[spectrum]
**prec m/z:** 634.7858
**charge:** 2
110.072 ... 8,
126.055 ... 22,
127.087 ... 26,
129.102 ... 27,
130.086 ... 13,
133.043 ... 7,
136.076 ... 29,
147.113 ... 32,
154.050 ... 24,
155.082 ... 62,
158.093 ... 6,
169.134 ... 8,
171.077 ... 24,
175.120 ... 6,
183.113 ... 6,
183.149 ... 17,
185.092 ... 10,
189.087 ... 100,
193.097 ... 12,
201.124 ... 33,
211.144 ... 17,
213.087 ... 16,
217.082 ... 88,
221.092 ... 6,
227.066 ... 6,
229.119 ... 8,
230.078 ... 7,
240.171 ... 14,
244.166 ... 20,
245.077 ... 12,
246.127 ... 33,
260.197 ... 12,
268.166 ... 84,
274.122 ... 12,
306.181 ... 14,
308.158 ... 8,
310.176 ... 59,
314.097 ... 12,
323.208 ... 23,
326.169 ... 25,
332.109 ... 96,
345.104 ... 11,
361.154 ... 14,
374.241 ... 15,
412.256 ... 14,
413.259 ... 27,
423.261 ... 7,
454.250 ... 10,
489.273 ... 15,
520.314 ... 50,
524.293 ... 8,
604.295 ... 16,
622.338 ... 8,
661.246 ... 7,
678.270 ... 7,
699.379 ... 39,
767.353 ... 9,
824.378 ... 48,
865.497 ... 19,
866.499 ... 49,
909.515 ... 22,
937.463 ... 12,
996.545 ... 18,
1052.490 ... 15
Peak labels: y(1) 147.113, y(2) 260.197, y(3) 374.241, y(5) 604.295, y(6) 767.353, y(7) 824.378, y(8) 937.463, y(9) 1052.490, b(2) 217.082, b(3) 332.109, y(1)-18 129.102, y(1)-17 130.086, b(3)-18 314.097, a(2) 189.087, internal-DDN 345.104, imm(Y) 136.076
Peptide: SEDLGYDDNLK [99%]
PTMs: none
Elemental formula: C53H81N13O23
Monoisotopic mass: 1267.5568 Da
Share of listed intensity explained: 36%
Bond coverage: 8 of 10
Neutral mass: 1267.557 Da
Order taken from the database: S1-E2

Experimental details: The study covers Spodoptera frugiperda and Trichoplusia ni. Recorded for this sample: strain: Sf21; material: cells; extract: tryptic peptides, high pH reversed-phase prefractionated; method: MaxQuant Andromeda peak list, HCD FTMS. Proteolytic enzyme: trypsin. These are deconvoluted peaks, so an ion of higher charge, the precursor included, can appear at its 1+ m/z.